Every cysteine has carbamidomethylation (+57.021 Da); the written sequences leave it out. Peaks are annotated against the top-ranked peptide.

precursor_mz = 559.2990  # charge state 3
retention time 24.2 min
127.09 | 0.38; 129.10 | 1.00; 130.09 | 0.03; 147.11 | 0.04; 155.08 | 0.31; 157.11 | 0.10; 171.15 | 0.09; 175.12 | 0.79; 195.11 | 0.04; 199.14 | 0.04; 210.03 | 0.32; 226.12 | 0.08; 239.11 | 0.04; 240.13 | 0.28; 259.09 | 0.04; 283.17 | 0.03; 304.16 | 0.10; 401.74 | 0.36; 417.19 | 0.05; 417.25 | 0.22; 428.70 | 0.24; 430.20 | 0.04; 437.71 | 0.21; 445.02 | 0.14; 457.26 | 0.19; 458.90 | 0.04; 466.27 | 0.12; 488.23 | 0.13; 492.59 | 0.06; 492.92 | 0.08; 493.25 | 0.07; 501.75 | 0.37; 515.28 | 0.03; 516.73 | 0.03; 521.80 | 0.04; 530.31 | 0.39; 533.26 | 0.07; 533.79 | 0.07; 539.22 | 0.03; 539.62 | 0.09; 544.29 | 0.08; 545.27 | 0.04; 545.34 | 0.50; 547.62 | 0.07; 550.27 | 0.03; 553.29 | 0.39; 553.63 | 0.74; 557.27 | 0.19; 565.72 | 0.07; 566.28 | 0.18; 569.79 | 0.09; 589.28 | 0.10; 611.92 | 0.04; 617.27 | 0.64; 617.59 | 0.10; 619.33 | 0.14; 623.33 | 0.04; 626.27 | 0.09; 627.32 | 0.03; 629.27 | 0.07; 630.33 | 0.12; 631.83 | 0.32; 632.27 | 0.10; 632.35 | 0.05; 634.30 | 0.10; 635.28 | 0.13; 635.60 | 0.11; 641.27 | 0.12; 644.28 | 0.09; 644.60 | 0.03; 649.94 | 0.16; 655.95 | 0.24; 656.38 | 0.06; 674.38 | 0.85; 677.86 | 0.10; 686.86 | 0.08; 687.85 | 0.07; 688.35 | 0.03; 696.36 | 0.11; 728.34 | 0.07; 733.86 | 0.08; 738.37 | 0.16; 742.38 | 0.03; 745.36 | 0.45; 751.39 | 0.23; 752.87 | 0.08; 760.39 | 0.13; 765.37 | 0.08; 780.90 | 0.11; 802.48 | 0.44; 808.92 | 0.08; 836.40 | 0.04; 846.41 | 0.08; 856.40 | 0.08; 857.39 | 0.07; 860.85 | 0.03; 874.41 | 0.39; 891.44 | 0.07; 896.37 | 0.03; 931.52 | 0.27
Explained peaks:
175.12	y(1)
304.16	y(2)
417.25	y(3)
545.34	y(4)
674.38	y(5)
802.48	y(6)
401.74	y(6)^2+
931.52	y(7)
466.27	y(7)^2+
530.31	y(8)^2+
760.39	y(12)^2+
417.19	b(3)
488.23	b(4)
617.27	b(5)
745.36	b(6)
874.41	b(7)
437.71	b(7)^2+
501.75	b(8)^2+
566.28	b(9)^2+
630.33	b(10)^2+
686.86	b(11)^2+
751.39	b(12)^2+
157.11	y(1)-H2O
656.38	y(5)-H2O
457.26	y(7)-H2O^2+
521.80	y(8)-NH3^2+
728.34	b(6)-NH3
856.40	b(7)-H2O
857.39	b(7)-NH3
428.70	b(7)-H2O^2+
557.27	b(9)-H2O^2+
677.86	b(11)-H2O^2+
742.38	b(12)-H2O^2+
589.28	a(5)
846.41	a(7)
553.29	parent-H2O^3+
553.63	parent-NH3^3+
515.28	int(EKEK)
Proposed peptide: REMAEKEKEKIER
Estimated probability: 0.99
Could also be: nothing close
Mods: none
Formula: C69H122N22O24S
Share of listed intensity explained: 58%
Cleavages seen: 11 of 12
From protein: Moesin (MSN, P26038)

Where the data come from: The sample was obtained from Homo sapiens. Experimental condition: material: lung tissue; clinical group: adjacent non-malignant lung tissue; method: nanoLC-MS/MS, Q Exactive Plus, data-dependent, label-free. Proteins were proteolysed with trypsin. How were the ions fragmented? By HCD.